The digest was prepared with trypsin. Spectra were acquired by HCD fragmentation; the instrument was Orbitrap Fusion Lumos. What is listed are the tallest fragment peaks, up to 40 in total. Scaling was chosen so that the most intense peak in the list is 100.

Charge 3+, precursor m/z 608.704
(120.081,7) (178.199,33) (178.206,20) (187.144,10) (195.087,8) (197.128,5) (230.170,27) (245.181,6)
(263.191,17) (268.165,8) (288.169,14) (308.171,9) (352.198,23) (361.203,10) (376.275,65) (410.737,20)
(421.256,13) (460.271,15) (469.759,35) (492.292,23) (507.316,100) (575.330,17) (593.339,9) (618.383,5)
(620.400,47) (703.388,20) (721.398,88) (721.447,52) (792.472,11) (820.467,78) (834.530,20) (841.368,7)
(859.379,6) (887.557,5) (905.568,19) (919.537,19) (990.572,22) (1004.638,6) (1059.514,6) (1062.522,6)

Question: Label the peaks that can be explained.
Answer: 376.275: y1 | 507.316: y2 | 620.400: y3 | 721.447: y4 | 834.530: y5 | 905.568: y6 | 1004.638: y7 | 195.087: b2 | 308.171: b3 | 421.256: b4 | 492.292: b5 | 593.339: b6 | 721.398: b7 | 361.203: b7²⁺ | 820.467: b8 | 410.737: b8²⁺ | 919.537: b9 | 460.271: b9²⁺ | 990.572: b10 | 887.557: y6-H2O | 575.330: b6-H2O | 288.169: b6-H2O²⁺ | 703.388: b7-H2O | 352.198: b7-H2O²⁺ | 792.472: a8 | 230.170: cleaved tag

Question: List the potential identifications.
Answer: HGILATQVVALTLMK(tmt) (99%)

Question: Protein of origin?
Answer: L-gulonolactone oxidase (Gulo, P58710), residues 133 to 147.

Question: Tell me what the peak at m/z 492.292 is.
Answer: The peak at m/z 492.292 is b5: the first 5 residues (HGILA), charge 1+.

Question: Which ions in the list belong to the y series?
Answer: y1, y2, y3, y4, y5, y6 and y7.